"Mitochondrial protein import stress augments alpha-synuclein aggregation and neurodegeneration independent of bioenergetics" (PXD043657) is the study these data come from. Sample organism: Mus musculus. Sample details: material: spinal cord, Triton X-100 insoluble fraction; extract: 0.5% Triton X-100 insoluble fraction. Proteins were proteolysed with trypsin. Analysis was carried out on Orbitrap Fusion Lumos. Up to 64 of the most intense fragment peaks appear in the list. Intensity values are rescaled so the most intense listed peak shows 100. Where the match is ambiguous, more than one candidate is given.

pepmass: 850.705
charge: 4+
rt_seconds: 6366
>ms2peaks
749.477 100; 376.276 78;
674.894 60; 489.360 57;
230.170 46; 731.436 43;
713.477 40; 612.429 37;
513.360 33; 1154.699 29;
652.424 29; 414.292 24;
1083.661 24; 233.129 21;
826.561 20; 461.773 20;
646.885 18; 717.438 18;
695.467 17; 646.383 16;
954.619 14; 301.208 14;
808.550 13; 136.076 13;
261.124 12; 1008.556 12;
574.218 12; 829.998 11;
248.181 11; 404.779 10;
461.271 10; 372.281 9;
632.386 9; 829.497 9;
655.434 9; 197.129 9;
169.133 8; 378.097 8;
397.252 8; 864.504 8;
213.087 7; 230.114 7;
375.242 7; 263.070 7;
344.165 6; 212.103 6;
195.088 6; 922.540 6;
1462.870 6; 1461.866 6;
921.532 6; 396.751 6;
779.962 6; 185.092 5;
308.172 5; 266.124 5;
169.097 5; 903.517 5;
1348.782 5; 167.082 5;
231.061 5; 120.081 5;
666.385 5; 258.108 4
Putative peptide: [TMT6plex]-ALVVTIQEAHGLPVM[Oxidation]DDQTQGSDPYIK[TMT6plex]
Confidence in the match: secure, 99%
Explained intensity: 87%
Bonds covered: 20 of 26
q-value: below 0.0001
From protein: Synaptotagmin-11 (Syt11, Q9R0N3)
Taxon: Mus musculus
Measured neutral mass: 3398.791 Da
Explained peaks: y1 (376.276), y2 (489.360), y3 (652.424), y4 (749.477), y4 2+ (375.242), y5 (864.504), y7 (1008.556), b1 (301.208), b2 (414.292), b3 (513.360), b4 (612.429), b5 (713.477), b6 (826.561), b7 (954.619), b8 (1083.661), b9 (1154.699), b10 2+ (646.383), b11 (1348.782), b11 2+ (674.894), b12 (1461.866), b12 2+ (731.436), b13 2+ (779.962), b14 2+ (829.497), b5-H2O (695.467), b6-H2O (808.550), b11-NH3 2+ (666.385), PV-CO internal (169.133), DP-CO internal (185.092), HG internal (195.088), PV internal (197.129), QT-H2O internal (212.103), DP internal (213.087), QT internal (230.114), DD internal (231.061), PY-CO internal (233.129), QE internal (258.108), PY internal (261.124), M[Oxidation]D internal (263.070), AHG internal (266.124), HGL internal (308.172), PVM[Oxidation] internal (344.165), M[Oxidation]DD internal (378.097), PVM[Oxidation]DD internal (574.218), imm(Y) (136.076), whole tag (230.170), b10 2+ isotope (646.885), b14 2+ isotope (829.998), b12 isotope (1462.870)